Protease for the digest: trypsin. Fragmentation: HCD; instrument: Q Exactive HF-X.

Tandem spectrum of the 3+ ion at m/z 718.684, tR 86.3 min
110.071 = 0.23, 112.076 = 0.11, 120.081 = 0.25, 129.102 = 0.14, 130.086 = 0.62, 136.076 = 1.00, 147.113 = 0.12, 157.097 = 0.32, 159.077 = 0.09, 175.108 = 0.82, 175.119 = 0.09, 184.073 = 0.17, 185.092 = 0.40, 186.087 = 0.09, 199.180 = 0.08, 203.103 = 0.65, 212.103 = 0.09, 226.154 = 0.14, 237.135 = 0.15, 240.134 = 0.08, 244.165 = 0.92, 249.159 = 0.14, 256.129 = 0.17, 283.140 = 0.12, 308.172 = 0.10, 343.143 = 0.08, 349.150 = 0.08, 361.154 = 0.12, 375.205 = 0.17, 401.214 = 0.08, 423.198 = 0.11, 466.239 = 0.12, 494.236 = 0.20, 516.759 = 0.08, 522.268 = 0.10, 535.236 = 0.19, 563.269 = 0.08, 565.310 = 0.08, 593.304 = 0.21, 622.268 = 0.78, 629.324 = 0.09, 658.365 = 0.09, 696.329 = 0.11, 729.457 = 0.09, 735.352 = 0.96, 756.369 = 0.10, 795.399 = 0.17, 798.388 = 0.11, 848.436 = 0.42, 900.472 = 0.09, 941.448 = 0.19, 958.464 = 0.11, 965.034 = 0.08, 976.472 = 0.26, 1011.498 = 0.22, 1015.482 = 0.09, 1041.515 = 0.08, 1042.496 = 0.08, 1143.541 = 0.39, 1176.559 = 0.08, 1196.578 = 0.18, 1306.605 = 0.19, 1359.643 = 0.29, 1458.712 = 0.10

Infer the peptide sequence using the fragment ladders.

The precursor sits at m/z 718.684 with charge 3+, so the neutral mass is 2153.030 Da.

Series: y; read from: C-terminus; start: water plus a proton (19.018):
y1 147.113: +128.095 = K
y2 244.165: +97.052 = P
y3 375.205: +131.040 = M
y4 535.236: +160.031 = C(+57.02)
y5 622.268: +87.032 = S
y6 735.352: +113.084 = L/I
y7 848.436: +113.084 = L/I
y8 1011.498: +163.062 = Y
y10 1196.578: +185.080 = a mass that would fit A + N, or G + Q
y11 1359.643: +163.065 = Y
y12 1458.712: +99.069 = V
Intact peptide (MH+) less the final y ion: 695.33 = an unread stretch

Take a proton (1.007) as the start and read the b series from the N-terminus:
b2 203.103: +202.096 = a mass that would fit A + M, or T + T
b? 696.329: +493.226 = an unread stretch
b? 795.399: +99.070 = V
b? 958.464: +163.065 = Y
b? 1015.482: +57.018 = G
b? 1143.541: +128.059 = Q
b? 1306.605: +163.064 = Y

Sequence with mass gaps: <202.096><493.226>VYGQYLLSC[Carbamidomethyl]MPK. Read L as L or I.

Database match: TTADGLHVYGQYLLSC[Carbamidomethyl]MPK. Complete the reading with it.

TT weighs 202.095, for the gap of 202.096.
ADGLH weighs 493.228, for the gap of 493.226.
Total: 2153.029 Da calculated, 2153.030 Da from the precursor.

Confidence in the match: 99%
Peak identities:
- imm H, 110.071
- y(1)-H2O, 129.102
- y(1)-NH3, 130.086
- imm Y, 136.076
- y(1), 147.113
- a(2), 175.108
- b(2)-H2O, 185.092
- internal GQ, 186.087
- b(2), 203.103
- y(2)-H2O, 226.154
- internal HV, 237.135
- y(2), 244.165
- b(3)-H2O, 256.129
- internal GLH, 308.172
- internal LSC[Carbamidomethyl]-H2O, 343.143
- internal YGQ, 349.150
- internal LSC[Carbamidomethyl], 361.154
- y(3), 375.205
- internal DGLH, 423.198
- y(4), 535.236
- b(11)-H2O²⁺, 563.269
- y(5), 622.268
- b(7), 696.329
- y(6), 735.352
- b(8), 795.399
- y(13)²⁺, 798.388
- y(7), 848.436
- b(9), 958.464
- y(17)²⁺, 976.472
- y(8), 1011.498
- b(10), 1015.482
- b(11), 1143.541
- y(10), 1196.578
- b(12), 1306.605
- y(11), 1359.643
- y(12), 1458.712